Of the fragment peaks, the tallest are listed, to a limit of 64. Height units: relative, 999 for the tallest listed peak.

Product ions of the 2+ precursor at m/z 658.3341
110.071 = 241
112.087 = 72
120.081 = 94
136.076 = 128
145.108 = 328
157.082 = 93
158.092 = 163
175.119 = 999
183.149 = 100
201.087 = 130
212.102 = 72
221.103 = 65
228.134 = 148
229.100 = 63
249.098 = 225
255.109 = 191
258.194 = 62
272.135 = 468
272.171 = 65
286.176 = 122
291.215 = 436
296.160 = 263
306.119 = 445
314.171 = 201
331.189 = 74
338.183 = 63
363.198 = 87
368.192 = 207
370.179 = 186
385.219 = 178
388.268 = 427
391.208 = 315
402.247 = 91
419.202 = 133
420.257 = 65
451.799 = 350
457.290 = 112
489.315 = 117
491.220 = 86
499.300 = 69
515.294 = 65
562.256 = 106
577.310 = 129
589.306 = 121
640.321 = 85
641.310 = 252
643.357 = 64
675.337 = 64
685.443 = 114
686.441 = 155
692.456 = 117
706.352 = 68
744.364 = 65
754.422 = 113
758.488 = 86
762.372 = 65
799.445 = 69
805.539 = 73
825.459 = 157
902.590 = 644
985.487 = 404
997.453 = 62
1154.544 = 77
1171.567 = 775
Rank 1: (+144.10)-WC(+57.02)ALSHLER
Certainty: 90%
Could also be: nothing close
Modifications: an iTRAQ 4-plex tag on the N-terminus and carbamidomethylation on C2; Calculated mass: 1314.6625 Da; Share of listed intensity explained: 26%; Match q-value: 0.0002; Neutral mass: 1314.654 Da
Identified fragments: y1 +R (175.12) | y6 (754.42) | y7 +A (825.46) | y8 +C(+57.02) (985.49) | b1 +(+144.10)-W (331.19) | b2 +C(+57.02) (491.22) | b3 +A (562.26) | b4 +L (675.34) | b5 +S (762.37) | y1-NH3 (158.09) | b5-H2O (744.36) | internal LSH (338.18) | immonium H (110.07) | immonium R-NH3 (112.09) | cleaved tag (145.11)

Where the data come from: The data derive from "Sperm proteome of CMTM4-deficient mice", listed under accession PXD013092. Sample from Mus musculus. Conditions of this sample: material: sperm; itraq mix: Cmtm4 knockout and wild type. Enzyme: trypsin. Spectra were acquired on Q Exactive.